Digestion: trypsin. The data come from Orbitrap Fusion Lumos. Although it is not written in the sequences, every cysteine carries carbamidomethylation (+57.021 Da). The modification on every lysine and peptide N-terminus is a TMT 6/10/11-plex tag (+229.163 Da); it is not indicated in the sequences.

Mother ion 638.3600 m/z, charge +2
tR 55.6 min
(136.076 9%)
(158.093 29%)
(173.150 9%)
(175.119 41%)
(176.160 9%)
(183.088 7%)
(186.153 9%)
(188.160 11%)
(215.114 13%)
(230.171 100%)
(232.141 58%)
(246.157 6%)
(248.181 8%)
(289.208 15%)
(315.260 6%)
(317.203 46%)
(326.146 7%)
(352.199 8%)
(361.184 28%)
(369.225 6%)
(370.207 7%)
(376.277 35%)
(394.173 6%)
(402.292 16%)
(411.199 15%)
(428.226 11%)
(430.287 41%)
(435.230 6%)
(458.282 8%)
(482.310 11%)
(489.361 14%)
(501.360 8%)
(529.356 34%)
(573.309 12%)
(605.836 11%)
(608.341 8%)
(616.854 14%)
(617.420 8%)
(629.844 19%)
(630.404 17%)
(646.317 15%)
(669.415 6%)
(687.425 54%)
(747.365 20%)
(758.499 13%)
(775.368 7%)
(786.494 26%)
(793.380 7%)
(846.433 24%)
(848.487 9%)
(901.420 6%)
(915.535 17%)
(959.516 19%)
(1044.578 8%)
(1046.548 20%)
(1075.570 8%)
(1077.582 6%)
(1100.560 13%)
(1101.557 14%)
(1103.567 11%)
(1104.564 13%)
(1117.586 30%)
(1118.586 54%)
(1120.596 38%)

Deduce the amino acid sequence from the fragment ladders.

A neutral mass of 1274.705 Da follows from the precursor at m/z 638.3600 with charge 2+.

y ladder, starting at 19.018 for water plus a proton, read from the C-terminus:
y1 175.119: +156.101 = R
y2 232.141: +57.022 = G
y3 361.184: +129.043 = E
y? 646.317: +285.133 = tentatively E + R, or V + W, order unknown
y? 747.365: +101.048 = T
y? 846.433: +99.068 = V
y? 959.516: +113.083 = L/I
Step from the last y ion to MH+: 316.20 = S with the terminal +229.16

b series, N-terminal residue first, counted from a proton (1.007):
b1 317.203: +316.196 = S with the terminal +229.16
b2 430.287: +113.084 = L/I
b3 529.356: +99.069 = V
b4 630.404: +101.048 = T
b5 687.425: +57.021 = G
b6 786.494: +99.069 = V
b7 915.535: +129.041 = E
b8 1044.578: +129.043 = E
End of the b ladder to MH+ - H2O: 213.12 = tentatively G + R, or N + V, order unknown

SIVTGVEEGR matches; calculated mass 1274.703 Da. These steps cannot tell L from I.

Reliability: 99%
Peak labels: 158.09 y1-NH3, 175.12 y1, 215.11 y2-NH3, 230.17 tag ion, 232.14 y2, 289.21 a1, 317.20 b1, 361.18 y3, 402.29 a2, 430.29 b2, 501.36 a3, 529.36 b3, 629.84 p-NH3^2+, 630.40 b4, 646.32 y6, 669.42 b5-H2O, 687.43 b5, 747.37 y7, 758.50 a6, 786.49 b6, 846.43 y8, 915.54 b7, 959.52 y9, 1044.58 b8